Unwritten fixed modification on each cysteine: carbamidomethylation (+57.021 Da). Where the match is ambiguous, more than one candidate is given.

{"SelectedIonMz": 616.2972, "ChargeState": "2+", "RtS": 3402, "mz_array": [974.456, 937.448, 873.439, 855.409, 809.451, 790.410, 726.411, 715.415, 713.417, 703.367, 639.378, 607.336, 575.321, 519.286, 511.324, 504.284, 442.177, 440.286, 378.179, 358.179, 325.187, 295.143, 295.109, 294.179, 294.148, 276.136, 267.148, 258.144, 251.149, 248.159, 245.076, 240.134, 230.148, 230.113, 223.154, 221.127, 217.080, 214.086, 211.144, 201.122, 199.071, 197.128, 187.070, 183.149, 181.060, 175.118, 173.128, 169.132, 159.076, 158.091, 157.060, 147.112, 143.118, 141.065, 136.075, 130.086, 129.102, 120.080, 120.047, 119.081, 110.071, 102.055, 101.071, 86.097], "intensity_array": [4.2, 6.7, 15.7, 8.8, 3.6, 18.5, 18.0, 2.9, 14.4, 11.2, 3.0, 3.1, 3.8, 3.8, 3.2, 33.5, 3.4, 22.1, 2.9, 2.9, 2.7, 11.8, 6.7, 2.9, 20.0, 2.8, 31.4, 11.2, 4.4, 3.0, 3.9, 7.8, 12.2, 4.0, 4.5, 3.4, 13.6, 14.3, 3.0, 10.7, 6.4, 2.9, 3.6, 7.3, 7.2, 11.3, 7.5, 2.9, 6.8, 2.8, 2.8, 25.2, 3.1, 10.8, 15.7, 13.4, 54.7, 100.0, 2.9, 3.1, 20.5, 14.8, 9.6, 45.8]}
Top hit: FFM(+15.99)SGAAPIM(+15.99)K (near certain, 99%)
PTMs: oxidation on M3 and oxidation on M10
Chemical formula: C56H86N12O15S2
Theoretical neutral mass: 1230.5777 Da
Share of listed intensity explained: 62%
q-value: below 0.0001
From protein: long-chain-fatty-acid--CoA ligase (MEDL_51885, A0A8S3UBC2)
Residues: 702-712
Protein's organism: Mytilus edulis
Precursor neutral mass: 1230.580 Da
Order taken from the database: S4-A6, P8-I9
Fragment ions:
86.097 immonium L/I
120.080 immonium F
129.102 y1-H2O
130.086 y1-NH3
147.112 y1
183.149 int. PI-CO
211.144 int. PI
230.148 y2-CH4SO
240.134 int. AAP
267.148 a2
276.136 y2-H2O
294.148 y2
295.109 int. FM(+15.99)
295.143 b2
358.179 int. PIM(+15.99)
378.179 b3-CH4SO
440.286 y4-CH4SO
442.177 b3
504.284 y4
511.324 y5-CH4SO
575.321 y5
639.378 y7-CH4SO
726.411 y8-CH4SO
790.410 y8
937.448 y9

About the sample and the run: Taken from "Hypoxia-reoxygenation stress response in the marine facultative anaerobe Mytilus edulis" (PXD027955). Biological source: Mytilus edulis. The peptides come from proteins digested with trypsin. Instrument | Q Exactive.